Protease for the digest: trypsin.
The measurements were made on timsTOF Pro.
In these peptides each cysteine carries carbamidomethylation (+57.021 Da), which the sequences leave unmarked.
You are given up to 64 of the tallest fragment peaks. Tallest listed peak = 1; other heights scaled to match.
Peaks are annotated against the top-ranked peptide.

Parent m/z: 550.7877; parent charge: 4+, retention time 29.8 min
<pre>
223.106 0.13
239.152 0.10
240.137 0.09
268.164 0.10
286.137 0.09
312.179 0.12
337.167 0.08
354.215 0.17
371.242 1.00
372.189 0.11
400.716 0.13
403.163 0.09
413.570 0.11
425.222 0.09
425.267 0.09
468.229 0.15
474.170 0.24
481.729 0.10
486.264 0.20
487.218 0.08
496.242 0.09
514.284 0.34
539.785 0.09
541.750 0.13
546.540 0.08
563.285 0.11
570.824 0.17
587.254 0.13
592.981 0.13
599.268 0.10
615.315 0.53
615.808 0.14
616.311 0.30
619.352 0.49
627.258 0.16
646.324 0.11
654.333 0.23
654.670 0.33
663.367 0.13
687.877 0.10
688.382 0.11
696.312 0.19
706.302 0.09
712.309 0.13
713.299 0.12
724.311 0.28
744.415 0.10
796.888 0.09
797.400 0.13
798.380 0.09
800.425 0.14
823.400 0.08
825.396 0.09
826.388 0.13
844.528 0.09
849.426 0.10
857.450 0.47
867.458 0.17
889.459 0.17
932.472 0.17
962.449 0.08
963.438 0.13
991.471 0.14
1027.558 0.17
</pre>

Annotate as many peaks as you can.
| m/z | ion |
|---|---|
| 371.242 | y3 |
| 486.264 | y4 |
| 615.315 | y5 |
| 800.425 | y7 |
| 400.716 | y7(2+) |
| 857.450 | y8 |
| 1027.558 | y10 |
| 514.284 | y10(2+) |
| 570.824 | y11(2+) |
| 619.352 | y12(2+) |
| 687.877 | y13(2+) |
| 744.415 | y14(2+) |
| 592.981 | y16(3+) |
| 932.472 | y17(2+) |
| 654.333 | y18(3+) |
| 240.137 | b2 |
| 713.299 | b6 |
| 826.388 | b7 |
| 963.438 | b8 |
| 615.808 | b11(2+) |
| 354.215 | y3-NH3 |
| 223.106 | b2-NH3 |
| 849.426 | b16-NH3(2+) |
| 798.380 | a7 |
| 268.164 | internal PLG |
| 372.189 | internal GGKE |
| 403.163 | internal CEI |
| 474.170 | internal PSCE |
| 587.254 | internal PSCEI |
| 724.311 | internal PSCEIH |
| 654.670 | y18(3+) 13C |
| 688.382 | y13(2+) 13C |

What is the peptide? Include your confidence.
[Gln->pyro-Glu]-QKPSCEIHPLGIGGKEDPVR (0.99)